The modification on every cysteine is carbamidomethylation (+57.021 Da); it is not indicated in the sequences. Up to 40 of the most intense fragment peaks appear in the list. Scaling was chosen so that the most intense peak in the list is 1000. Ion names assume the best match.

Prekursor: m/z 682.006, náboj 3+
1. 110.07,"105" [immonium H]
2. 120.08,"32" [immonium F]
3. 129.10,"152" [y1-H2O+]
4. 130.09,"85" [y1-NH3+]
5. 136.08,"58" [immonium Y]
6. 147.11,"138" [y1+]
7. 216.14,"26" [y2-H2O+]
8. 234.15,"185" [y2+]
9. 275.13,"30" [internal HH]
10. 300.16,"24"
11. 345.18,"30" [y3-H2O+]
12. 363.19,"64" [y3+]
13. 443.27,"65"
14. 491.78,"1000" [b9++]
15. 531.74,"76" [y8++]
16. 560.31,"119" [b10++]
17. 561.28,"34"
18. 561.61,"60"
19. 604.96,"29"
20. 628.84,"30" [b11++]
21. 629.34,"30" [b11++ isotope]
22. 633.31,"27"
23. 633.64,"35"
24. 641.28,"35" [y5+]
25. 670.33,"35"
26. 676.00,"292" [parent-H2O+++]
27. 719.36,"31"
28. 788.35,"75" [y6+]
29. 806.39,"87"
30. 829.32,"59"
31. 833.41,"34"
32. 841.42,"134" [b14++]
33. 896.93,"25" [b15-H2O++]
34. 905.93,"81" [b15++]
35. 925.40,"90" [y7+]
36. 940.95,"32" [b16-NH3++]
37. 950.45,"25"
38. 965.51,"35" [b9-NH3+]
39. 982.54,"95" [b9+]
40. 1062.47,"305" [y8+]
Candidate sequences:
#1 RPRGVSLTN[Deamidated]HHFYDESK 90%
Calculated mass: 2042.9922 Da
Share of listed intensity explained: 86%
Species: Homo sapiens
Stretches of unproven order: R1-N9, Y13-D14

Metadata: The sample was prepared from Homo sapiens. Experimental condition: method: Q Exactive, LC-MS/MS. Digestion: trypsin. Frag. method: HCD.